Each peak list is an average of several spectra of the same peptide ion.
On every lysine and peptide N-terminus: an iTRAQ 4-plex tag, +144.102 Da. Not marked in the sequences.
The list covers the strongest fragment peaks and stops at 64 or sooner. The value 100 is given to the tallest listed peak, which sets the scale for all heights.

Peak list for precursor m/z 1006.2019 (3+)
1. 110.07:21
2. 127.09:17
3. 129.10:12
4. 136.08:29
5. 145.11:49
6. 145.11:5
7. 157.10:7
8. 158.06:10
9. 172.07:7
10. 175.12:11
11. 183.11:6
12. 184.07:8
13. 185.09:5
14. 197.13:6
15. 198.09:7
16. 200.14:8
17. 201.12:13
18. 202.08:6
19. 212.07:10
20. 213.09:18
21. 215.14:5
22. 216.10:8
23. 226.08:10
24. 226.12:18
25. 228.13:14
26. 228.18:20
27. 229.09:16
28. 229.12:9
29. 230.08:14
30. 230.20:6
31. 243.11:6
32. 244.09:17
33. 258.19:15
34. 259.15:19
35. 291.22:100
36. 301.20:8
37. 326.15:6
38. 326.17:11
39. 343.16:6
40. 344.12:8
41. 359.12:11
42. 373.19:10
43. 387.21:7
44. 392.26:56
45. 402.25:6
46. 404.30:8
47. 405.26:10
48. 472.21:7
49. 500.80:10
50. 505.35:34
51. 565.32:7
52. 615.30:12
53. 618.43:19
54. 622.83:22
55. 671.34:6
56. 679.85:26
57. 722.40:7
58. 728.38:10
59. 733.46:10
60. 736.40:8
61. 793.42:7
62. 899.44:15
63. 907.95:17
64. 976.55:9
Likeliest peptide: NQNNLKEDNLNNDLLNEDILTK
ID confidence: high, 99%
Modifications: only the fixed ones; Calculated mass: 3015.5838 Da; Explained intensity: 68%; Residues whose order the peaks leave open: N12-D13, N16-E17
Ion assignments: 145.11 tag ion | 197.13 int. LT-18 | 200.14 int. NL-28 | 201.12 int. DL-28 | 202.08 int. DN-28 | 215.14 int. LT | 216.10 int. NE-28 | 226.08 int. NE-18 | 228.13 int. NL | 229.09 int. NN | 229.12 int. DL | 230.08 int. DN | 243.11 int. QN | 244.09 int. NE | 259.15 b1 | 291.22 y1 | 343.16 int. DNL | 344.12 int. NND | 359.12 int. EDN | 387.21 b2 | 392.26 y2 | 402.25 int. KE | 472.21 int. EDNL | 500.80 b6^2 | 505.35 y3 | 565.32 b7^2 | 615.30 b4 | 618.43 y4 | 622.83 b8^2 | 671.34 b9-17^2 | 679.85 b9^2 | 728.38 b5 | 733.46 y5 | 736.40 b10^2 | 793.42 b11^2 | 899.44 b13-17^2 | 907.95 b13^2 | 976.55 y7

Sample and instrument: Source species: Plasmodium falciparum. Peptides were fragmented with HCD.